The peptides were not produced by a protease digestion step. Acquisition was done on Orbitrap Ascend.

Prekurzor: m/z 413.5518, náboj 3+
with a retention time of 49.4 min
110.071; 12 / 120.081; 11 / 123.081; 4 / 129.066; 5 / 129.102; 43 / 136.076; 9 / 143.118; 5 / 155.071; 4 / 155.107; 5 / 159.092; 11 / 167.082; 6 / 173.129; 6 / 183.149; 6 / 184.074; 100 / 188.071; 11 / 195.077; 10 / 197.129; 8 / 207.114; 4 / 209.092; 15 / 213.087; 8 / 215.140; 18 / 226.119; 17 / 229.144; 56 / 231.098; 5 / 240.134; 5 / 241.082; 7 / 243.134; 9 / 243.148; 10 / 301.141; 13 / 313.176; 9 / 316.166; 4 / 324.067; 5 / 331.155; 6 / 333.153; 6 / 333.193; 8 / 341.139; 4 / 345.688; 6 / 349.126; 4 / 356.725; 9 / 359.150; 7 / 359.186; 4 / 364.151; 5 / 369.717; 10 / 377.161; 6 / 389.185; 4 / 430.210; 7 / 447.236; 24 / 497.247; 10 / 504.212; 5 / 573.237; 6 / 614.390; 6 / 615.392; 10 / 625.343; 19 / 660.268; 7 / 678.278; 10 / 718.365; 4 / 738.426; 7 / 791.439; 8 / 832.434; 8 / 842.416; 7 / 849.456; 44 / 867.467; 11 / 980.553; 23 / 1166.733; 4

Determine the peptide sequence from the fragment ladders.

At charge 3+, a precursor m/z of 413.5518 gives a neutral mass of 1237.634 Da.

y ions in order from the C-terminus, measured from water plus a proton (19.018):
y? 497.247: +478.229 = unidentified residues
y? 625.343: +128.096 = K
y? 738.426: +113.083 = L/I
y? 867.467: +129.041 = E
y? 980.553: +113.086 = L/I
Gap from the last y ion to MH+: 258.09 = a gap consistent with E + E

From these steps alone: [258.09 Da]LELK[478.229 Da]. I and L are not distinguished.

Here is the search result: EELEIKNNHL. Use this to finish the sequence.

EE accounts for the 258.09 gap (calc. 258.085).
NNHL accounts for the 478.229 gap (calc. 478.229).
The peptide's calculated mass is 1237.630 Da.

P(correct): 0.99
Peak assignments: 849.456 = y7-H2O, 980.553 = y8, 625.343 = y5, 110.071 = H immonium, 867.467 = y7, 497.247 = y4, 369.717 = y6++, 313.176 = y5++, 241.082 = b2-H2O, 738.426 = y6, 231.098 = a2